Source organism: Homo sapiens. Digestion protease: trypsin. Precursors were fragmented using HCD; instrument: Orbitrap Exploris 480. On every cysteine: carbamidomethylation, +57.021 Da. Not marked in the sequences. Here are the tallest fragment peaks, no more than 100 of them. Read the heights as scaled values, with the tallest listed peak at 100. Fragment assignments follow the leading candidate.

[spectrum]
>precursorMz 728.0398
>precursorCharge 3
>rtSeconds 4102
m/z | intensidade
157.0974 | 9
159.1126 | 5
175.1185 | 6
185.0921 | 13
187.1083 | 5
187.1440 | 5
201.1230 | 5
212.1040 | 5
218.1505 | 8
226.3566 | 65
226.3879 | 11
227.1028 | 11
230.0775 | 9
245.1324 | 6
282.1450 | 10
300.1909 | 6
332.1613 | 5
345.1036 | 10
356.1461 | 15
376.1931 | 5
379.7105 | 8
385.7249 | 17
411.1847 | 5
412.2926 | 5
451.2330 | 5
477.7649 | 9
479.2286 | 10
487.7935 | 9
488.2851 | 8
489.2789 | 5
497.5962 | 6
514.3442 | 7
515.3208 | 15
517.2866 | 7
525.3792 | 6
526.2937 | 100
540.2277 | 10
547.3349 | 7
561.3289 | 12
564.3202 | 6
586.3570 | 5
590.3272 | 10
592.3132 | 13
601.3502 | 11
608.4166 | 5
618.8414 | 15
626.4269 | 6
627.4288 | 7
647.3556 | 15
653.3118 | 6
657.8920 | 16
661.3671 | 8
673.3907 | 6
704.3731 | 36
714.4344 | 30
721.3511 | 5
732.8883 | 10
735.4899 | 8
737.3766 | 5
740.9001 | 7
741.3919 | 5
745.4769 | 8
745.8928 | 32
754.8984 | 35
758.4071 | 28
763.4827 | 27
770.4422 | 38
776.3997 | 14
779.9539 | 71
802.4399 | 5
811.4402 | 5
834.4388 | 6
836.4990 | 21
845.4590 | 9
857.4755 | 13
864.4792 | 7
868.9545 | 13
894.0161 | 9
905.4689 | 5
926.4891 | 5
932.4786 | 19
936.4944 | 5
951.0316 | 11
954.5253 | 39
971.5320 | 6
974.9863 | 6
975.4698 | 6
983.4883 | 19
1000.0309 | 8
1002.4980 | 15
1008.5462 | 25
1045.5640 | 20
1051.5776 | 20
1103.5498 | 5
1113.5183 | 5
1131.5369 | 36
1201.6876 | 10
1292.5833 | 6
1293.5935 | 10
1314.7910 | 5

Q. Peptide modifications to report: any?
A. No, nothing to report.

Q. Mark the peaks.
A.
218.15  y2
515.32  y5
586.36  y6
673.39  y7
770.44  y8
385.72  y8²⁺
857.48  y9
954.53  y10
477.76  y10²⁺
1051.58  y11
526.29  y11²⁺
592.31  b5
776.40  b7
1002.50  b9
1131.54  b10
201.12  y2-NH3
517.29  y11-H2O²⁺
1113.52  b10-H2O
564.32  a5
1103.55  a10
282.15  internal PSP
332.16  internal PSF
356.15  internal PEE
479.23  internal PSFF
540.23  internal PSPEE

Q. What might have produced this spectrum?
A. IPSFFPSPEEPPSPSAPSIAK - almost certain, 99%